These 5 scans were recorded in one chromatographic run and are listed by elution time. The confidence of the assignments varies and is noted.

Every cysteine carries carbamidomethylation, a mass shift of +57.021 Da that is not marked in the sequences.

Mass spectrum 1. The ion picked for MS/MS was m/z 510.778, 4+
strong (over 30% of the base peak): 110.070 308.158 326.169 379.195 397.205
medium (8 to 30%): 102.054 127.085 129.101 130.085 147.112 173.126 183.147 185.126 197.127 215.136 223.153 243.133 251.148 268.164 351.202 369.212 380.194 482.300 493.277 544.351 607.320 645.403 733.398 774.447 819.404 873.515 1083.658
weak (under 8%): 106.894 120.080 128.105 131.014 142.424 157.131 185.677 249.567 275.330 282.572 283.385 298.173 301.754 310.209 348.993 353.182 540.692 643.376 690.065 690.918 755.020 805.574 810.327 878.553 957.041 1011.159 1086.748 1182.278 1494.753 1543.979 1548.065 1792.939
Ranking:
1) HLEINPDHPIVETLRQK selected as M+1 (85%)
2) other (15%)
Formula: C90H147N27O27
Fragment ions: 110.07 = H immonium, 129.10 = y1-H2O, 147.11 = y1, 102.05 = E immonium, 774.45 = y6, 251.15 = b2, 130.09 = y1-NH3, 873.52 = y7, 1083.66 = y9, 380.19 = b3, 493.28 = b4, 645.40 = y5, 607.32 = b5, 819.40 = b7, 223.15 = a2, 544.35 = y4

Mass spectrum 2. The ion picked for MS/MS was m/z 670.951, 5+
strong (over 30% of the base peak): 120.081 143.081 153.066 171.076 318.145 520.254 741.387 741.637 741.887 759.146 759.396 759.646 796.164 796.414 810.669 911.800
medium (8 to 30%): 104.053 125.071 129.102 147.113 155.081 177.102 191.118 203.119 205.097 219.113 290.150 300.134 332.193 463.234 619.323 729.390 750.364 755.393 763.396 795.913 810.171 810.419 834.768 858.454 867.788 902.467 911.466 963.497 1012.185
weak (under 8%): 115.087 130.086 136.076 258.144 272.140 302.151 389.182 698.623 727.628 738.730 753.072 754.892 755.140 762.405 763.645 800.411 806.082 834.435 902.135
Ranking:
1) [Acetyl]-AGFAGDDAPRAVFPSIVGRPRHQGVMVGMGQK (90%)
Formula: C146H232N46O41S2
Fragment ions: 171.08 = b2, 120.08 = F immonium, 520.25 = y5, 911.80 = b26 3+ 13C, 153.07 = b2-H2O, 318.15 = b3, 143.08 = a2, 332.19 = y3, 619.32 = y6, 911.47 = b26 3+, 129.10 = y1-H2O, 867.79 = b25 3+, 147.11 = y1, 104.05 = M immonium, 750.36 = y7, 300.13 = b3-H2O, 290.15 = a3, 963.50 = b28 3+, 463.23 = y4, 834.77 = b24 3+, 389.18 = b4, 130.09 = y1-NH3, 258.14 = y2-NH3

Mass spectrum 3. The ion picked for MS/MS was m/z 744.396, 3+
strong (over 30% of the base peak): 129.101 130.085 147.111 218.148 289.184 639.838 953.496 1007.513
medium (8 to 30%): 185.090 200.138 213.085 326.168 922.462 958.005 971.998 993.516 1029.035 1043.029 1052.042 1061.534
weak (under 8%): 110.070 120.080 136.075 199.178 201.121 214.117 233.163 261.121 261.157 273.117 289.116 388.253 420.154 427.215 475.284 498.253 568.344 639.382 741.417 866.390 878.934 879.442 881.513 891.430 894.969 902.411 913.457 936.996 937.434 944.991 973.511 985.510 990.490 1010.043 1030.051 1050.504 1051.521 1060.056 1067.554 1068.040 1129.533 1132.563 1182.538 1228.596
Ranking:
1) PDLTAALRDVRQQYESVAAK (99%)
Formula: C96H159N29O32
Fragment ions: 953.50 = b9, 147.11 = y1, 218.15 = y2, 129.10 = y1-H2O, 130.09 = y1-NH3, 1007.51 = b18 2+, 639.84 = y11 2+, 289.18 = y3, 1043.03 = b19 2+, 213.09 = b2, 972.00 = b17 2+, 922.46 = b16 2+, 200.14 = y2-H2O, 185.09 = a2, 326.17 = b3, 475.28 = y5, 136.08 = Y immonium, 1067.55 = y19 2+, 1010.04 = y18 2+, 427.22 = b4, 913.46 = b16-H2O 2+, 498.25 = b5, 388.25 = y4, 201.12 = y2-NH3, 944.99 = y17-NH3 2+

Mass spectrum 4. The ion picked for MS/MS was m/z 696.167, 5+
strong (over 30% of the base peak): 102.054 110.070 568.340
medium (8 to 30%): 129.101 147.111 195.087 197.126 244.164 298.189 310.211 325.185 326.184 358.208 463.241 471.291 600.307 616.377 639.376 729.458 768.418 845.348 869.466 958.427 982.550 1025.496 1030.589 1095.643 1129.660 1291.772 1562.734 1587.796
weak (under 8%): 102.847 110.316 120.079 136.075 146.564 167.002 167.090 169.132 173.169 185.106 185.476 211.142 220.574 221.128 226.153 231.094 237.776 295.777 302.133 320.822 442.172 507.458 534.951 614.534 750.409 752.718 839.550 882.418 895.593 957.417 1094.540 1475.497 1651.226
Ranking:
1) IWYHTFYNELRVAPDEHPILLTEAPLNPK (90%)
Formula: C164H242N40O44
Fragment ions: 568.34 = y5, 110.07 = H immonium, 102.05 = E immonium, 244.16 = y2, 639.38 = y6, 869.47 = y8, 768.42 = y7, 982.55 = y9, 1095.64 = y10, 325.19 = int(PLN), 147.11 = y1, 129.10 = y1-H2O, 471.29 = y4, 358.21 = y3, 120.08 = F immonium, 211.14 = int(PI), 750.41 = y7-H2O, 231.09 = int(TE), 302.13 = int(TEA), 226.15 = y2-H2O, 136.08 = Y immonium

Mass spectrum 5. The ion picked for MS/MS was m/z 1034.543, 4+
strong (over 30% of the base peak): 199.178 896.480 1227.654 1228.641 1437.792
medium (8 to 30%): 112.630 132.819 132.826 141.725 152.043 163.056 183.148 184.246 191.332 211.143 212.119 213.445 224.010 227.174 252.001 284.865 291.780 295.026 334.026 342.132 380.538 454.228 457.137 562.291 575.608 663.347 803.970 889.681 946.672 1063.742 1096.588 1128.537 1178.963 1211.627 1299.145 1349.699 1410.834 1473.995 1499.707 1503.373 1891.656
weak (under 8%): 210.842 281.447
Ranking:
1) LLEGEESRISLPLPNFSSLNLRETN[Deamidated]LDSLPLVDTHSK (20%)
2) LLEGEESRISLPLPNFSSLN[Deamidated]LRETNLDSLPLVDTHSK (20%)
3) LLEGEESRISLPLPN[Deamidated]FSSLNLRETNLDSLPLVDTHSK (15%)
4) LLEGEESRISLPLPNFSSLNLRETNLDSLPLVDTHSK selected as M+1 (5%)
5) other (40%)
Fragment ions under the best match: 896.48 = y8, 1437.79 = b13, 1227.65 = b11, 199.18 = a2, 227.17 = b2, 183.15 = int(LP-CO), 1211.63 = y11, 1096.59 = y10, 663.35 = int(PLVDTH), 211.14 = int(LP)

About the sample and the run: The sample was taken from Homo sapiens. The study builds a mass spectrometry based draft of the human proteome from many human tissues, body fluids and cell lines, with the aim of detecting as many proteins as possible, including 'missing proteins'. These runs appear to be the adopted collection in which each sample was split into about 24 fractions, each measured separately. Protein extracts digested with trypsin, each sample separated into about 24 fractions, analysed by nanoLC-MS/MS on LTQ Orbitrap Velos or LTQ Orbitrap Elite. The proteins were cleaved with trypsin. Fragmented using HCD.